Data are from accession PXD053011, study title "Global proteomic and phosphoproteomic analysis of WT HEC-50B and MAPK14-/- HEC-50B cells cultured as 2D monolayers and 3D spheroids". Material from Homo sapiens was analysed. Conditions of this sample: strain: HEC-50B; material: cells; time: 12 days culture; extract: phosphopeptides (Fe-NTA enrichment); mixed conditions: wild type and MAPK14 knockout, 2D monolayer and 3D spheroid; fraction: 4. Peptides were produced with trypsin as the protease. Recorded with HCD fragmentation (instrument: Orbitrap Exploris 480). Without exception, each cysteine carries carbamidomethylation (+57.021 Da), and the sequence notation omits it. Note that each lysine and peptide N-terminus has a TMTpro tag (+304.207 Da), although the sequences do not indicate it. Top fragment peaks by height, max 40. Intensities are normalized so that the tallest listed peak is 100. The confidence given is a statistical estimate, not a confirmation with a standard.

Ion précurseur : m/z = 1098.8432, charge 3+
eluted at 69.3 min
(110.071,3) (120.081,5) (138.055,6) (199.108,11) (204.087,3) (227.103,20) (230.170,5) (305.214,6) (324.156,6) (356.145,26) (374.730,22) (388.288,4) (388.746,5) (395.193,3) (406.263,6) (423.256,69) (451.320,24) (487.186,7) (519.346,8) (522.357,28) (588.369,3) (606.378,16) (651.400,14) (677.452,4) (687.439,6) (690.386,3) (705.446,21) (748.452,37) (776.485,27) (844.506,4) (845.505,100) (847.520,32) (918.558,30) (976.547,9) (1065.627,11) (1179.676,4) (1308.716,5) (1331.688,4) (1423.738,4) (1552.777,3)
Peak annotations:
y1 +K	451.32
y2 +A	522.36
y3 +E	651.40
y4 +P	748.45
y4^2+	374.73
y5 +P	845.51
y5^2+	423.26
y6 +M	976.55
y9 +PEE	1331.69
b1 +T	406.26
b2 +L	519.35
b3 +S	606.38
b4 +V	705.45
b5 +A	776.49
b6 +A	847.52
b7 +A	918.56
b8 +F	1065.63
b9 +N	1179.68
b10 +E	1308.72
b11 +D	1423.74
b12 +E	1552.78
b3-H2O	588.37
b4-H2O	687.44
a4	677.45
internal EP-CO	199.11
internal EP	227.10
internal PPE	324.16
internal EPE	356.15
internal PPEA	395.19
internal PEEM	487.19
imm. F	120.08
tag ion	305.21
Leading candidate: TLSVAAAFNEDEDS[Phospho]EPEEMPPEAK
Assignment confidence: very strong
Runners-up: none
Mods: phosphorylation on S14
Elemental formula: C126[13C]14H219N28[15N]4O54PS
Theoretical neutral mass: 3293.5184 Da
Matched intensity: 94%
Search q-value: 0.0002
Taxon: Homo sapiens
Precursor neutral mass: 3293.508 Da